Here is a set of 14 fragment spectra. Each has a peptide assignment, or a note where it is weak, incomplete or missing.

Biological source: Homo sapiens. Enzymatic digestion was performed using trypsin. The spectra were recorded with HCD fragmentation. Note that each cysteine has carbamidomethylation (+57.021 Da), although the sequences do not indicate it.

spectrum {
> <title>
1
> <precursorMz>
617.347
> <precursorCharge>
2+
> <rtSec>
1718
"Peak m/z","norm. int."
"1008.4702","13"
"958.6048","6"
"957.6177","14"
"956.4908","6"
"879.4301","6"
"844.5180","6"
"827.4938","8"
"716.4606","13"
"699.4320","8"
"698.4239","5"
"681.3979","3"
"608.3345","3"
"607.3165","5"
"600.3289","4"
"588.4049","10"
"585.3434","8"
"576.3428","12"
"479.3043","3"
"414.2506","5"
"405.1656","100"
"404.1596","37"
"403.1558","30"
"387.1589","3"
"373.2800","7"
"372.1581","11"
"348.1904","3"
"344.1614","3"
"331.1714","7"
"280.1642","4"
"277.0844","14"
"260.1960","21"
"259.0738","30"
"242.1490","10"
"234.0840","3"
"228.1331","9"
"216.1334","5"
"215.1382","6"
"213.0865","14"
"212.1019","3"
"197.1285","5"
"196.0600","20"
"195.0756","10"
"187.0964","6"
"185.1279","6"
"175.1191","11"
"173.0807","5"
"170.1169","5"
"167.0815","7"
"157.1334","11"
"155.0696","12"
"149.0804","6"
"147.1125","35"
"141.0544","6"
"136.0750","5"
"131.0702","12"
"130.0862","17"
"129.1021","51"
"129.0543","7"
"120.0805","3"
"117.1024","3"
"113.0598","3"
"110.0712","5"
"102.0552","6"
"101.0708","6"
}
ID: EM(+15.99)LQQSKILK
Reliability: confident
Other candidates: nothing close
Peak annotations: y1 (147.1125); y2 (260.1960); y3 (373.2800); y5 (588.4049); y6 (716.4606); y7 (844.5180); y8++ (479.3043); b2 (277.0844); y1-H2O (129.1021); y1-NH3 (130.0862); y6-NH3 (699.4320); y7-NH3 (827.4938); y7-NH3++ (414.2506); b2-CH4SO (213.0865); b2-H2O (259.0738); b3-H2O (372.1581); b8-H2O (956.4908); a1 (102.0552); parent-CH4SO++ (585.3434); parent-H2O++ (608.3345); imm. Q (101.0708)

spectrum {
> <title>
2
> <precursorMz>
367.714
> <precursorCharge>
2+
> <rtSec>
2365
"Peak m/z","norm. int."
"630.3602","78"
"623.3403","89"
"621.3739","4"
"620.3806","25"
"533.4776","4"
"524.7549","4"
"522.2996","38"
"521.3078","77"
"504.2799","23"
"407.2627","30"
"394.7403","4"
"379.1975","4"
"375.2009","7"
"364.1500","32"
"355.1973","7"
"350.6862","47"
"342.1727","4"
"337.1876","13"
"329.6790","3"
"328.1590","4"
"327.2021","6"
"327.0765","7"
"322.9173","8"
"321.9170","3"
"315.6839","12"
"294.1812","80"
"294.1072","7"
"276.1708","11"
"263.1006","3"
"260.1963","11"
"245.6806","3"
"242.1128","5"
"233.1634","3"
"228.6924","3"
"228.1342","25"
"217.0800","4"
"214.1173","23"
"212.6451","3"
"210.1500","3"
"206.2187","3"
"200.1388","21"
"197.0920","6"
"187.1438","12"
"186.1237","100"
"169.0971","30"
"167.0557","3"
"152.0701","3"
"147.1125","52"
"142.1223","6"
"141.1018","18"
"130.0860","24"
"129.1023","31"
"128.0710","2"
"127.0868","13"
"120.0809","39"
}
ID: NVNIFK
Reliability: confident
Other candidates: nothing close
Peak annotations: y1 (147.1125); y2 (294.1812); y3 (407.2627); y4 (521.3078); y5 (620.3806); b2 (214.1173); b3 (328.1590); y1-H2O (129.1023); y1-NH3 (130.0860); y2-H2O (276.1708); y4-NH3 (504.2799); b2-NH3 (197.0920); a2 (186.1237); internal NI-CO (200.1388); internal NI (228.1342); internal VNI (327.2021); internal NIF (375.2009); imm. F (120.0809)

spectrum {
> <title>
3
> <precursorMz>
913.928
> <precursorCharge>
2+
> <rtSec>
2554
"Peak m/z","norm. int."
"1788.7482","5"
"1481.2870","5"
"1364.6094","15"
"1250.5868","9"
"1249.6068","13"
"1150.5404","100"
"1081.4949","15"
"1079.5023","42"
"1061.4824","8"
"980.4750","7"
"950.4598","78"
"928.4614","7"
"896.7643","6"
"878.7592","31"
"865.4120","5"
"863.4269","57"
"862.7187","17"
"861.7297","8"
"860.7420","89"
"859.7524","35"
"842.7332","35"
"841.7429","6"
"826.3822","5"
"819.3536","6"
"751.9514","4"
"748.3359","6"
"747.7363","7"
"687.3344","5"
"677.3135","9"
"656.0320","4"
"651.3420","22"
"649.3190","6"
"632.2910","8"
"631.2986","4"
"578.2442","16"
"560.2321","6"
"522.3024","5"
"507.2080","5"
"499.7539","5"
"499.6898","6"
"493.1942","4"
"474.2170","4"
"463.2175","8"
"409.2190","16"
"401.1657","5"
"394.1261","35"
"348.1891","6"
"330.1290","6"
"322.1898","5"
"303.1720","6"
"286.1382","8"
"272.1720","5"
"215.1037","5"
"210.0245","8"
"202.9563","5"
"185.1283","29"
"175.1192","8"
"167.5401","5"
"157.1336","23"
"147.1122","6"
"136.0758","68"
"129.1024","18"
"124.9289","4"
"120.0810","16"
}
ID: ALYDN(+0.98)VAESPDELSFR
Reliability: confident
Other candidates: nothing close
Peak annotations: y1 (175.1192); y2 (322.1898); y3 (409.2190); y4 (522.3024); y5 (651.3420); y7 (863.4269); y8 (950.4598); y9 (1079.5023); y10 (1150.5404); y11 (1249.6068); b2 (185.1283); b3 (348.1891); b4 (463.2175); b5 (578.2442); b6 (677.3135); b10 (1061.4824); b5-H2O (560.2321); a2 (157.1336); a6 (649.3190); internal N(+0.98)V (215.1037); internal N(+0.98)VA (286.1382); internal DN(+0.98)V (330.1290); internal YDN(+0.98) (394.1261); internal DN(+0.98)VA (401.1657); internal YDN(+0.98)V (493.1942); internal LYDN(+0.98) (507.2080); imm. F (120.0810); imm. Y (136.0758)

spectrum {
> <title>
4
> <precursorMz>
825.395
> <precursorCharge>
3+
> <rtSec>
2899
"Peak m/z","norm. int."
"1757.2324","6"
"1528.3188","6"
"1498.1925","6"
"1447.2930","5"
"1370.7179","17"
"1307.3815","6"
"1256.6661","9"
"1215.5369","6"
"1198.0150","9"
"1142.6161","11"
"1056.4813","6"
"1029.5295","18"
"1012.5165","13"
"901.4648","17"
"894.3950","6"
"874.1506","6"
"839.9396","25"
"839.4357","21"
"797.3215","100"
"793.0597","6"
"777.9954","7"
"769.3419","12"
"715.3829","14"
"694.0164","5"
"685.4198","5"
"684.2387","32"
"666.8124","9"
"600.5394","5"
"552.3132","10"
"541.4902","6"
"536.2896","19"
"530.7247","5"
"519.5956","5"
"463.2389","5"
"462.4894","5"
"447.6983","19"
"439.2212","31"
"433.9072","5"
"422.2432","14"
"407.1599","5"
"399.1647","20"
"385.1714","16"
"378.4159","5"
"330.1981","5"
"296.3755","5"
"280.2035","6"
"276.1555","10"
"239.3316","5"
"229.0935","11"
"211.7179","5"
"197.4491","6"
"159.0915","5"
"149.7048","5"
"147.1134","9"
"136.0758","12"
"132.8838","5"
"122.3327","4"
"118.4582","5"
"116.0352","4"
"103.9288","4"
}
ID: (+42.01)-M(+15.99)DHQNIPPLNNLQWYIYEK
Reliability: probable
Other candidates: nothing close
Peak annotations: y1 (147.1134); y2 (276.1555); y3 (439.2212); y4 (552.3132); y13++ (839.4357); b5 (684.2387); b6 (797.3215); b6++ (399.1647); b7 (894.3950); b7++ (447.6983); b11++ (666.8124); internal NN (229.0935); internal NIPP (422.2432); internal WYI (463.2389); imm. Y (136.0758); imm. W (159.0915); y13++ isotope (839.9396)

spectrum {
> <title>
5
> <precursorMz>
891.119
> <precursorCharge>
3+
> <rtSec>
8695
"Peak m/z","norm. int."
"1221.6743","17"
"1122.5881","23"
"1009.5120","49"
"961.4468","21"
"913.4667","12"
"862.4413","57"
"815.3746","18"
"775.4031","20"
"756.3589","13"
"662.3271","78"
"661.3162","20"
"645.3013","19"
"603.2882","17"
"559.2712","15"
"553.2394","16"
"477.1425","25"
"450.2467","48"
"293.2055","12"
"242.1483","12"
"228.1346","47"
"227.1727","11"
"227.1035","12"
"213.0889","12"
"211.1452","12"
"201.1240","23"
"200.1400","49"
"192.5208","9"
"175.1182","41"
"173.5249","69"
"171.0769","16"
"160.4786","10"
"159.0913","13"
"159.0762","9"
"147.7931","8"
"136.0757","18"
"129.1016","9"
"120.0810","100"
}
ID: NLGNSCYLNSVVQVLFSIPDFQR isolated at M+1
Reliability: probable
Other candidates: nothing close
Peak annotations: y1 (175.1182); y3 (450.2467); y5 (662.3271); y6 (775.4031); y7 (862.4413); y8 (1009.5120); y9 (1122.5881); y10 (1221.6743); b2 (228.1346); y5-NH3 (645.3013); a2 (200.1400); internal SI (201.1240); internal IP (211.1452); internal PD (213.0889); imm. F (120.0810); imm. Y (136.0757)

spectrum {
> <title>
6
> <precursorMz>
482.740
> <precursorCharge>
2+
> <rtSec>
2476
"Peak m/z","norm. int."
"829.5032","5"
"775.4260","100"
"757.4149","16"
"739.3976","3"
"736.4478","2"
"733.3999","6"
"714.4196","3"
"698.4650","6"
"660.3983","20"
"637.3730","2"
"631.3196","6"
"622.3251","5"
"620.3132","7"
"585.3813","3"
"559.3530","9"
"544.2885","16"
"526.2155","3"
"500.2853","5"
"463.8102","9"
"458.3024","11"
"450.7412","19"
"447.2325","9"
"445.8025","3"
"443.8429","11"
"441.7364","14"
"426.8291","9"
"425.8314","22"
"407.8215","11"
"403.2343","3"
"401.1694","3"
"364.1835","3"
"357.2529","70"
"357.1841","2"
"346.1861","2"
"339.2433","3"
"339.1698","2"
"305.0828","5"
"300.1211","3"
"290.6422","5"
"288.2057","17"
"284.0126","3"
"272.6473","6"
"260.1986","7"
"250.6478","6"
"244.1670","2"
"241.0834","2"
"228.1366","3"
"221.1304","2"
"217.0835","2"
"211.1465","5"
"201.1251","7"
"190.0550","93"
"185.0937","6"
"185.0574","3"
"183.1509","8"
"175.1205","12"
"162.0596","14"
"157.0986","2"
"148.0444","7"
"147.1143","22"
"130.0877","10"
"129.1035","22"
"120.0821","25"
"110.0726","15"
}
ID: (+42.01)-M(+15.99)DTTTPLK
Reliability: confident
Other candidates: nothing close
Peak annotations: y1 (147.1143); y2 (260.1986); y3 (357.2529); y4 (458.3024); y5 (559.3530); y6 (660.3983); y7 (775.4260); b1 (190.0550); b2 (305.0828); y1-H2O (129.1035); y1-NH3 (130.0877); y3-H2O (339.2433); y7-H2O (757.4149); b2-CH4SO (241.0834); a1 (162.0596); parent-CH4SO++ (450.7412); internal PL-CO (183.1509); internal PL (211.1465); internal DT (217.0835)

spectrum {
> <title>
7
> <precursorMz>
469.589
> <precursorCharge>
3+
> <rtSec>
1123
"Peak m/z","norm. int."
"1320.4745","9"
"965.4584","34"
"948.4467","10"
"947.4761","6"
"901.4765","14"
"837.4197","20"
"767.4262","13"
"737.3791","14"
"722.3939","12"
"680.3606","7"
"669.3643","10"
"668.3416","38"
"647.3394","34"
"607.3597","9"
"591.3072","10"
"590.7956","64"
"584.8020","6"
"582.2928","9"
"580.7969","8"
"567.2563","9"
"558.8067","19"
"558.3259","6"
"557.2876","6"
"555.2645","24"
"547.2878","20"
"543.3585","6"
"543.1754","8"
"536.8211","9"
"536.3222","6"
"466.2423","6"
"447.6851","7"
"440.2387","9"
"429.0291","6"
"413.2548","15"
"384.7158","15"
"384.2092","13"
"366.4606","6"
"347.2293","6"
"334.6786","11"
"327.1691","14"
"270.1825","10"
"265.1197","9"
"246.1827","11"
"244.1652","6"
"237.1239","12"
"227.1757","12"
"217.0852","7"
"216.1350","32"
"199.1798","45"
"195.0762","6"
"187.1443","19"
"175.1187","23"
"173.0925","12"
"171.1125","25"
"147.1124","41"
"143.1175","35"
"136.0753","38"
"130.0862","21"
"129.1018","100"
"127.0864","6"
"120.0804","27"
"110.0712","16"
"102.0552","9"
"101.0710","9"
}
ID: IISKQDDLM(+15.99)TVK
Reliability: confident
Other candidates: nothing close
Peak annotations: y1 (147.1124); y2 (246.1827); y3 (347.2293); y5 (607.3597); y8 (965.4584); y9++ (547.2878); y10++ (590.7956); y11++ (647.3394); b2 (227.1757); y1-H2O (129.1018); y1-NH3 (130.0862); y8-NH3 (948.4467); y10-NH3++ (582.2928); b6-NH3++ (334.6786); a2 (199.1798); imm. Q (101.0710)

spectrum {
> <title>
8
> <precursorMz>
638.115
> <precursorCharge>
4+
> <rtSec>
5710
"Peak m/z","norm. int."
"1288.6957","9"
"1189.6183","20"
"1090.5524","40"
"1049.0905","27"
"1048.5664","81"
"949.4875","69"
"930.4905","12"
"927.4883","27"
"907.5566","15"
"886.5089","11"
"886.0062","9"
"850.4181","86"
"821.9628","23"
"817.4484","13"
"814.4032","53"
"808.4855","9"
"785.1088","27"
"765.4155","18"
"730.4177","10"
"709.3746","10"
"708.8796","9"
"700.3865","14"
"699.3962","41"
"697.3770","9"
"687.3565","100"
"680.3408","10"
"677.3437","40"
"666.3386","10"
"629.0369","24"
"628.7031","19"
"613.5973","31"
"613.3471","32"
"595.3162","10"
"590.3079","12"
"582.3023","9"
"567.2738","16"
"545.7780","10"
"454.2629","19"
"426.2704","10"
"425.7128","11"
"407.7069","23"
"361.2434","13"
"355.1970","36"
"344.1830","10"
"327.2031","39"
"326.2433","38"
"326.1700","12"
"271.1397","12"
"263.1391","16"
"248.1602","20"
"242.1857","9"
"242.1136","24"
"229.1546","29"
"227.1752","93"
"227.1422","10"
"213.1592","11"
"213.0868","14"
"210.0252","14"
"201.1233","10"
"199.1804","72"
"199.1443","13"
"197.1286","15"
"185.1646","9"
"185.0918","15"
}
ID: VPSGLPDLKLLQVVYLHSNN(+0.98)ITK
Reliability: likely
Other candidates: VPSGLPDLKLLQVVYLHSN(+0.98)NITK (unlikely)
The doubt is over which residue is modified.
Peak annotations (top candidate): y2 (248.1602); y3 (361.2434); y5 (590.3079); y6 (677.3437); y7 (814.4032); y7++ (407.7069); y8 (927.4883); y9 (1090.5524); y9++ (545.7780); y10 (1189.6183); y10++ (595.3162); y11 (1288.6957); y12++ (708.8796); y13++ (765.4155); y14++ (821.9628); y15++ (886.0062); y16+++ (628.7031); y18+++ (699.3962); y21+++ (785.1088); y22+++ (817.4484); y22++++ (613.3471); b2 (197.1286); b5 (454.2629); b7 (666.3386); a5 (426.2704); internal PSG (242.1136); internal LPD (326.1700); internal QVV (327.2031); internal PSGL (355.1970); internal PSGLPD (567.2738); y22++++ isotope (613.5973); y16+++ isotope (629.0369); y12++ isotope (709.3746); y15++ isotope (886.5089)

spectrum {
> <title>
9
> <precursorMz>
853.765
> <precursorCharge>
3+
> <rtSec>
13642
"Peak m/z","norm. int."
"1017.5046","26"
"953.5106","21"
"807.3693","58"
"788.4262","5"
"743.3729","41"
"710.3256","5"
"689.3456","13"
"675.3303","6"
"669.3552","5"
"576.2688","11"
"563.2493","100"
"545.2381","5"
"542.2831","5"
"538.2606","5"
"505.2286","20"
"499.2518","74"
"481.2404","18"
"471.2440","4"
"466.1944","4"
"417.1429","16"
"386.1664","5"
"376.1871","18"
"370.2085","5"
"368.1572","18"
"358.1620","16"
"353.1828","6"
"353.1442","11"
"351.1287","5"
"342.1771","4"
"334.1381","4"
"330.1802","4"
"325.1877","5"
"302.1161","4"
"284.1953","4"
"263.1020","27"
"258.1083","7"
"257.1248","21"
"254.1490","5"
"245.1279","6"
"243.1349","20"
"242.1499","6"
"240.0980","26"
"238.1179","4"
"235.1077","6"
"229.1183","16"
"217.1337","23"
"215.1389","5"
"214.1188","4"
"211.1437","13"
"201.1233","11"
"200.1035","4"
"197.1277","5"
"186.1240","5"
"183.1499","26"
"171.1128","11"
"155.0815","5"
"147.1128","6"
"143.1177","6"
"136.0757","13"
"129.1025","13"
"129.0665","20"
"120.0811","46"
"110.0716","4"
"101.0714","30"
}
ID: FDLEIAVEQQLGAQPLPFPGM(+15.99)DK
Reliability: confident
Other candidates: nothing close
Peak annotations: y1 (147.1128); y4 (466.1944); y5 (563.2493); y7 (807.3693); y9 (1017.5046); b2 (263.1020); b3 (376.1871); b4 (505.2286); b6 (689.3456); y1-H2O (129.1025); y5-CH4SO (499.2518); y5-H2O (545.2381); y7-CH4SO (743.3729); y9-CH4SO (953.5106); a2 (235.1077); internal LGA (242.1499); internal GAQ (257.1248); internal IAV (284.1953); internal PGM(+15.99) (302.1161); internal DLE (358.1620); internal EQQ-H2O (368.1572); internal QQL (370.2085); internal EQQ (386.1664); internal PGM(+15.99)D (417.1429); internal DLEI (471.2440); imm. Q (101.0714); imm. F (120.0811)

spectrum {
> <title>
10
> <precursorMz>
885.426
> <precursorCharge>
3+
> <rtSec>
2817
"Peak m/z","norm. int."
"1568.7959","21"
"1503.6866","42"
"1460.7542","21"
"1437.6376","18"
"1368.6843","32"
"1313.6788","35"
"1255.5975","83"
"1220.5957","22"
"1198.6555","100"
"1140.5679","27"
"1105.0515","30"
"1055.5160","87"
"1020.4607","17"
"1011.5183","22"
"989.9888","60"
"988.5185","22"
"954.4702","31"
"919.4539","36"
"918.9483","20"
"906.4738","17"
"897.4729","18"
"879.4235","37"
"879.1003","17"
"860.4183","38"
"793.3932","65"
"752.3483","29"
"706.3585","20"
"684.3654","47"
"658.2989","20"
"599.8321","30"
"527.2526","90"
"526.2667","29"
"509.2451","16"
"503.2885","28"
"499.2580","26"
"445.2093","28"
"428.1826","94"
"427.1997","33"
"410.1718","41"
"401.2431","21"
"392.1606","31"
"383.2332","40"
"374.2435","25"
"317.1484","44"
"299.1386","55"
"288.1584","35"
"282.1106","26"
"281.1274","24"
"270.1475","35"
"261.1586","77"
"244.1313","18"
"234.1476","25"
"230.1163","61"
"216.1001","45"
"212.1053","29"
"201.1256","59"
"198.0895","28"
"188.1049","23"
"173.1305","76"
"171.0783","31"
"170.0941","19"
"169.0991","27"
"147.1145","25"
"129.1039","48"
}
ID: QSTQVMAASMSAFDPLKNQDEINK isolated at M+1
Reliability: probable
Other candidates: nothing close
Peak annotations: y1 (147.1145); y2 (261.1586); y3 (374.2435); y4 (503.2885); y7 (860.4183); y8 (988.5185); y10 (1198.6555); y10++ (599.8321); y11 (1313.6788); y12 (1460.7542); y16++ (918.9483); y18++ (989.9888); y19++ (1055.5160); y20++ (1105.0515); b2 (216.1001); b3 (317.1484); b4 (445.2093); b18++ (954.4702); y1-H2O (129.1039); y2-NH3 (244.1313); b2-H2O (198.0895); b3-H2O (299.1386); b4-H2O (427.1997); b4-NH3 (428.1826); b5-H2O (526.2667); b5-NH3 (527.2526); b6-NH3 (658.2989); b14-H2O (1437.6376); a2 (188.1049); parent-H2O+++ (879.1003); parent-NH3+++ (879.4235); internal TQ-H2O (212.1053); internal TQ (230.1163); y16++ isotope (919.4539)

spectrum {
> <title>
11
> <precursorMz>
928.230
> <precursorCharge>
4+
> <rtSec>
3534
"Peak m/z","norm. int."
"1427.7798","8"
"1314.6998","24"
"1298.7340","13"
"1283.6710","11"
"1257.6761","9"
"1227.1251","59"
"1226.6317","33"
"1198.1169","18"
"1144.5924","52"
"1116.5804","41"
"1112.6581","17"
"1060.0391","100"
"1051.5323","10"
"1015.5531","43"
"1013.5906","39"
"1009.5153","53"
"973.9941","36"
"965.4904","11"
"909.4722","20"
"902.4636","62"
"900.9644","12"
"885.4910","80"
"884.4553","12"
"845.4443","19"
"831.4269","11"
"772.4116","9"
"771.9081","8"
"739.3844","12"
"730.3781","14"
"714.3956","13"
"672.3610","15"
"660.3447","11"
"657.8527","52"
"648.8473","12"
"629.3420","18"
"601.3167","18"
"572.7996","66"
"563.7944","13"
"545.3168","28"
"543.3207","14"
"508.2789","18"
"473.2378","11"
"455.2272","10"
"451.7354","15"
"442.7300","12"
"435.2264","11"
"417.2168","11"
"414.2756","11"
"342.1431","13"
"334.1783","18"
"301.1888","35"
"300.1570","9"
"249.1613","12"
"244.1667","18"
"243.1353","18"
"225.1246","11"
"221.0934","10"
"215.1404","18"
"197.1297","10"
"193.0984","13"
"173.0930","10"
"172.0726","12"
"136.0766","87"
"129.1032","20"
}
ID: NGSTLKETAIELGYLTAEQFDEWVKPKDMLGPK isolated at M+1
Reliability: probable
Other candidates: nothing close
Peak annotations: y2 (244.1667); y3 (301.1888); y4 (414.2756); y5 (545.3168); y6 (660.3447); y8 (885.4910); y9 (1013.5906); y10 (1112.6581); y11 (1298.7340); y12 (1427.7798); y12++ (714.3956); y13++ (771.9081); y14++ (845.4443); y15++ (909.4722); y16++ (973.9941); y17++ (1009.5153); y18++ (1060.0391); y19++ (1116.5804); y20++ (1198.1169); y21++ (1226.6317); b2 (172.0726); b5 (473.2378); b7 (730.3781); b8 (831.4269); b9 (902.4636); b9++ (451.7354); b10 (1015.5531); b10++ (508.2789); b11 (1144.5924); b11++ (572.7996); b12 (1257.6761); b12++ (629.3420); b13 (1314.6998); b13++ (657.8527); b14++ (739.3844); y1-H2O (129.1032); y15-NH3++ (900.9644); y16-NH3++ (965.4904); y18-NH3++ (1051.5323); b4-H2O (342.1431); b5-H2O (455.2272); b9-H2O (884.4553); b9-H2O++ (442.7300); b11-H2O++ (563.7944); b13-H2O++ (648.8473); internal TA (173.0930); internal GY-CO (193.0984); internal TL-H2O (197.1297); internal TL (215.1404); internal GY (221.0934); internal IE-H2O (225.1246); internal IE (243.1353); internal ELG (300.1570); internal LGY (334.1783); internal GYLT (435.2264); imm. Y (136.0766); y13++ isotope (772.4116); y21++ isotope (1227.1251)

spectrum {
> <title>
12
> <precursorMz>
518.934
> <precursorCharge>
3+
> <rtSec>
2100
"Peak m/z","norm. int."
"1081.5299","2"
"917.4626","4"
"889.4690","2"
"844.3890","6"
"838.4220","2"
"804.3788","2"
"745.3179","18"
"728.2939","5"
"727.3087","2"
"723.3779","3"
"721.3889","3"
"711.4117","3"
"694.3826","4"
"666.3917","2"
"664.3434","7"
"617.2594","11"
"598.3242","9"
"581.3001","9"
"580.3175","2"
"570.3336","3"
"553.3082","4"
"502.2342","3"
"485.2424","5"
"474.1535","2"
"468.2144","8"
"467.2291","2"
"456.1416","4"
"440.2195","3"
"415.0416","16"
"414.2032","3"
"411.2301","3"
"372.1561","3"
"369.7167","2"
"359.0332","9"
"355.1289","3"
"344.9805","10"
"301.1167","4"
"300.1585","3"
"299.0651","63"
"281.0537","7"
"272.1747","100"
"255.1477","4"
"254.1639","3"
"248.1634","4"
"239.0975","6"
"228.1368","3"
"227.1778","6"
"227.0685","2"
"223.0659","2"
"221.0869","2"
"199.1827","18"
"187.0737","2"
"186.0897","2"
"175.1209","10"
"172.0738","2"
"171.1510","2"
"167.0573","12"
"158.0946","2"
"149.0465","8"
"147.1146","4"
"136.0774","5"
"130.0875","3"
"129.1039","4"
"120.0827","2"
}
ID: ILANGEIVQDDDPR
Reliability: confident
Other candidates: nothing close
Peak annotations: y1 (175.1209); y2 (272.1747); y4 (502.2342); y5 (617.2594); y6 (745.3179); y7 (844.3890); b2 (227.1778); b6 (598.3242); b7 (711.4117); y1-NH3 (158.0946); y2-H2O (254.1639); y2-NH3 (255.1477); y6-H2O (727.3087); y6-NH3 (728.2939); b6-H2O (580.3175); b6-NH3 (581.3001); b7-NH3 (694.3826); a2 (199.1827); a6 (570.3336); internal NG (172.0738); internal AN (186.0897); internal GE (187.0737); internal VQ (228.1368); internal GEI (300.1585); internal NGE (301.1167); internal ANGE (372.1561); internal NGEI (414.2032); internal QDDD (474.1535)

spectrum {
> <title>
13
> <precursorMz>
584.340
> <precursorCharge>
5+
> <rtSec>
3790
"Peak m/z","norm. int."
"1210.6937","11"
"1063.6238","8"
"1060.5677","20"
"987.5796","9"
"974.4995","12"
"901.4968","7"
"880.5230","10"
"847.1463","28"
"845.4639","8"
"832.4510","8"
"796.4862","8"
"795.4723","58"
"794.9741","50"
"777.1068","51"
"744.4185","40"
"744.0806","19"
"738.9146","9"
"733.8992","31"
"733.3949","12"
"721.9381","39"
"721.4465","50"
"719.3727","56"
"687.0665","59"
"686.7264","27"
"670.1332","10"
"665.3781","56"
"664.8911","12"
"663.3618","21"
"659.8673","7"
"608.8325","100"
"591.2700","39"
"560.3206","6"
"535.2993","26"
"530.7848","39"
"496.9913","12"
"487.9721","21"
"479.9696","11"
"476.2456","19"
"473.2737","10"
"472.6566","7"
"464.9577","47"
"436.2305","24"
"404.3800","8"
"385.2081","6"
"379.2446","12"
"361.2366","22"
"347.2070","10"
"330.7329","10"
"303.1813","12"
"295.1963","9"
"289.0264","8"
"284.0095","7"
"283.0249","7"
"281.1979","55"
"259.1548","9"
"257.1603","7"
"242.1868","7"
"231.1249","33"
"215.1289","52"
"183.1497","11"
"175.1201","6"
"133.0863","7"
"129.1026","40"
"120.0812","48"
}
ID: IKHPIVGDVRGVGLFIGVDLIKDEATR
Reliability: confident
Other candidates: nothing close
Peak annotations: y1 (175.1201); y3 (347.2070); y4 (476.2456); y5 (591.2700); y6 (719.3727); y7 (832.4510); y8++ (473.2737); y9 (1060.5677); y9++ (530.7848); y11++ (608.8325); y12++ (665.3781); y13++ (738.9146); y19+++ (686.7264); y21+++ (744.0806); y22+++ (777.1068); y24+++ (847.1463); b2 (242.1868); b3 (379.2446); b5++ (295.1963); b13++ (664.8911); b14++ (721.4465); b15++ (794.9741); b3-H2O (361.2366); internal IVGD (385.2081); imm. F (120.0812); y19+++ isotope (687.0665); y21+++ isotope (744.4185); b15++ isotope (795.4723)

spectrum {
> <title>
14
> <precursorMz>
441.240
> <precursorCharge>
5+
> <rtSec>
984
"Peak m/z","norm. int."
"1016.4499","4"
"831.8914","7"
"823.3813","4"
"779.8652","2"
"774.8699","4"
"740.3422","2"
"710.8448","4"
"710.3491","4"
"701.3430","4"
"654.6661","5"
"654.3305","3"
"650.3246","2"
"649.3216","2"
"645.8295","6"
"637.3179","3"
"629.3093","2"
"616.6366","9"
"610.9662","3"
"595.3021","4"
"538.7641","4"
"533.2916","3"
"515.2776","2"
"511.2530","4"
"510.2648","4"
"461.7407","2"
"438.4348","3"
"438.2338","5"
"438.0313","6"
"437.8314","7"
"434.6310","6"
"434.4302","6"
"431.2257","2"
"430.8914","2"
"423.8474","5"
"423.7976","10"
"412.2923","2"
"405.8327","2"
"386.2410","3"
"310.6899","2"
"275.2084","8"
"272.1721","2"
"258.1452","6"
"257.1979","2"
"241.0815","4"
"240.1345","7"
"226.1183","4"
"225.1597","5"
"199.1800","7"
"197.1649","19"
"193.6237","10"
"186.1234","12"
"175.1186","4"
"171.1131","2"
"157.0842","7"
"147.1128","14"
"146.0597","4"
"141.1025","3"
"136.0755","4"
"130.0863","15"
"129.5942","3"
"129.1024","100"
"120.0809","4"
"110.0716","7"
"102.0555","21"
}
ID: KILGKNEETLREEEEEKK
Reliability: confident
Other candidates: nothing close
Peak annotations: y1 (147.1128); y2 (275.2084); y4 (533.2916); y8++ (538.7641); y9++ (595.3021); y10++ (645.8295); y10+++ (430.8914); y11++ (710.3491); y12++ (774.8699); y13++ (831.8914); y15+++ (616.6366); y16+++ (654.3305); b4 (412.2923); y1-H2O (129.1024); y1-NH3 (130.0863); y2-H2O (257.1979); y2-NH3++ (129.5942); y3-H2O (386.2410); y3-H2O++ (193.6237); y4-H2O (515.2776); y4-H2O++ (258.1452); y10-NH3++ (637.3179); y11-H2O++ (701.3430); y13-NH3++ (823.3813); b2-NH3 (225.1597); parent-NH3^5 (437.8314); imm. E (102.0555); y10+++ isotope (431.2257); parent-NH3^5 isotope (438.0313); parent-NH3^5 2nd isotope (438.2338); parent-NH3^5 3rd isotope (438.4348); y16+++ isotope (654.6661); y11++ isotope (710.8448)